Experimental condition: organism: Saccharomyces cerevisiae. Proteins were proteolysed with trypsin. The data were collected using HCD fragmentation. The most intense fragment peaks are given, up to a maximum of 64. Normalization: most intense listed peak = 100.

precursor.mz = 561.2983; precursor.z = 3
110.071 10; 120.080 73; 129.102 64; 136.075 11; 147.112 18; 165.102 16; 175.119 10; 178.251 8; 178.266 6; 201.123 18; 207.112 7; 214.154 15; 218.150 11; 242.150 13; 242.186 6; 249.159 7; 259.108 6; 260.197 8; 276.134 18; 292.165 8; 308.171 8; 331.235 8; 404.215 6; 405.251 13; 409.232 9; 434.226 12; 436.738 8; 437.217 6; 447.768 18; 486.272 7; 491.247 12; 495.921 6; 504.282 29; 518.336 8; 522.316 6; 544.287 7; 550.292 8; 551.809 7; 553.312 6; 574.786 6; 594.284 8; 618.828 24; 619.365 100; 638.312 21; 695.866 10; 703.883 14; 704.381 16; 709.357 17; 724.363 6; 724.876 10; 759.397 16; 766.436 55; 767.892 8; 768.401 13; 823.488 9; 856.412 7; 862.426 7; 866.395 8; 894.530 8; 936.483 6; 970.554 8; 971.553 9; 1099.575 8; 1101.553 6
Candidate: FQAVHEFQNLHALK [0.99]
Monoisotopic mass: 1680.8736 Da
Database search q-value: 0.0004
Peak labels: 110.071 (imm H), 120.080 (imm F), 129.102 (y1-H2O), 147.112 (y1), 242.186 (y2-H2O), 259.108 (b2-NH3), 260.197 (y2), 276.134 (b2), 308.171 (int. AVH), 331.235 (y3), 437.217 (int. AVHE), 550.292 (y9++), 618.828 (y10++), 703.883 (y12++), 704.381 (y12++ isotope), 759.397 (b13-H2O++), 768.401 (b13++), 823.488 (y7), 970.554 (y8), 1099.575 (y9)